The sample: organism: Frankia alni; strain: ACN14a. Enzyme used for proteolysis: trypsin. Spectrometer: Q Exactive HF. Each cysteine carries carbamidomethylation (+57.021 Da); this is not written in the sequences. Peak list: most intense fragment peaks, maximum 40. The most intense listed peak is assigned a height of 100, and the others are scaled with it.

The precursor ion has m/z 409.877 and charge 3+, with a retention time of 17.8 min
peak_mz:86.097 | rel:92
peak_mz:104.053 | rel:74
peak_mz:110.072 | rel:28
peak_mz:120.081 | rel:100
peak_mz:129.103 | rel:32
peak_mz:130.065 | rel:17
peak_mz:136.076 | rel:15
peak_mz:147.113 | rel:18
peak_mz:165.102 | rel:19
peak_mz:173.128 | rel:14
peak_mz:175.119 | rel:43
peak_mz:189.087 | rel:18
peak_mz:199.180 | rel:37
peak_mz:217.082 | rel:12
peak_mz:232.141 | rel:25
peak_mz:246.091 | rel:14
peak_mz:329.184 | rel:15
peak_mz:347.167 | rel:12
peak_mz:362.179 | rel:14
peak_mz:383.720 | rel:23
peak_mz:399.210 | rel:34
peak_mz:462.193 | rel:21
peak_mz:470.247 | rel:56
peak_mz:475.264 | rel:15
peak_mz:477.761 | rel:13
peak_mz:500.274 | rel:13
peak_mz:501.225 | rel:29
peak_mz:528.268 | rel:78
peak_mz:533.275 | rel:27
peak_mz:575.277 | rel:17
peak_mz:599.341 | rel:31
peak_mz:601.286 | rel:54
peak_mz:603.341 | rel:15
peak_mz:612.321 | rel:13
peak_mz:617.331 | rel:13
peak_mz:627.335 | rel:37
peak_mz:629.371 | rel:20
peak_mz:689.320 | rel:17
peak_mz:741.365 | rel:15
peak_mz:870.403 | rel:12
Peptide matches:
1) RAGWGVMASHR [99%]
Modifications: none | Elemental formula: C52H82N20O13S | Bonds covered: 5 of 10 | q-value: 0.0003
Assigned peaks: 528.268 b5; 104.053 imm M; 470.247 y4; 601.286 y5; 175.119 y1; 627.335 b6; 399.210 y3; 599.341 a6; 110.072 imm H; 500.274 a5